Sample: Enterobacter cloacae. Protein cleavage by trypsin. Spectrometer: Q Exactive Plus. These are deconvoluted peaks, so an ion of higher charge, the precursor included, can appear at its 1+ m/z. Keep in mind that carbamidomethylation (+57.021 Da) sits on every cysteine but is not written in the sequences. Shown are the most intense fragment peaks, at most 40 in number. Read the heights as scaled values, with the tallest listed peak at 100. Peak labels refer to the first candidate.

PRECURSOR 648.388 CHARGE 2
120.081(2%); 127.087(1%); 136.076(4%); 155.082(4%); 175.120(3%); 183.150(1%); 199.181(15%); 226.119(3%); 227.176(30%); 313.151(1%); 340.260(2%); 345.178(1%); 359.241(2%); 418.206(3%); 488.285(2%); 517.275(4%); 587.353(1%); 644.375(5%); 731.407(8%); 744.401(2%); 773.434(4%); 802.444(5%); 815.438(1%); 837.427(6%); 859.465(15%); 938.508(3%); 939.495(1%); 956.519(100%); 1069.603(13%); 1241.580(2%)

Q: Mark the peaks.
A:
internal PG-CO	127.087
internal PG	155.082
y1	175.120
a2	199.181
internal PGA	226.119
b2	227.176
internal PGAS	313.151
b3	340.260
y3	359.241
y4	488.285
y5	587.353
y6	644.375
y7	731.407
y8	802.444
y9	859.465
y10-H2O	938.508
y10-NH3	939.495
y10	956.519
y11	1069.603

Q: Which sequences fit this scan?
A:
1) ILLPGASGVEALR, probability 99%

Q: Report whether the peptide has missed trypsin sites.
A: No.

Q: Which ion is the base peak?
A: Peak at m/z 956.519, assigned y10: the last 10 residues (PGASGVEALR), charge 1+.